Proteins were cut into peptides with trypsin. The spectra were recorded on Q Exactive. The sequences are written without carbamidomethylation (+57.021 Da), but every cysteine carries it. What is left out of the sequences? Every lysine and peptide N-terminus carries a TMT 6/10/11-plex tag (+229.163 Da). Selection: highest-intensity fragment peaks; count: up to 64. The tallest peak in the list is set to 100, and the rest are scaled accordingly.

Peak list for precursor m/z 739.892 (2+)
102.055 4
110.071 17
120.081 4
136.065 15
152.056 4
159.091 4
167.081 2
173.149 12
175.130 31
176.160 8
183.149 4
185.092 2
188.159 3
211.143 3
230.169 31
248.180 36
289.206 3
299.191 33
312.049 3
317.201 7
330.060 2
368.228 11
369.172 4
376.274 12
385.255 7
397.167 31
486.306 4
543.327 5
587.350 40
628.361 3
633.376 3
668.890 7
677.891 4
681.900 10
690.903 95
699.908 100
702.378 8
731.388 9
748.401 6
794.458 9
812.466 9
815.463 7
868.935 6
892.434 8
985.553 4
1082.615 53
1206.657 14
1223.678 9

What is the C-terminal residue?
Residue: arginine (R).

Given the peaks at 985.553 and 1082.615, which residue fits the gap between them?
Here the gap is 97.062, a match for proline (P) with its residue mass of 97.053.

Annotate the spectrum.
{"385.255": "y3 +PIR", "486.306": "y4 +T", "587.350": "y5 +T", "702.378": "y6 +D", "815.463": "y7 +L", "985.553": "y9 +GL", "1082.615": "y10 +P", "397.167": "b1 +S[Phospho]", "892.434": "b6", "368.228": "y3-17", "794.458": "b6-98", "369.172": "a1", "690.903": "prec-98(2+)", "731.388": "prec-17(2+)", "183.149": "PI-28 internal", "211.143": "PI internal", "230.169": "tag ion"}

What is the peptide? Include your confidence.
  S[Phospho]PGLLDTTPIR (confident, 99%)

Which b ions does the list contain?
b1 and b6.

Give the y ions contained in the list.
y3, y4, y5, y6, y7, y9 and y10.

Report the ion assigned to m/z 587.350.
m/z 587.350 is y5: the last 5 residues (TTPIR), charge 1+.

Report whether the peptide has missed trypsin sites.
Zero.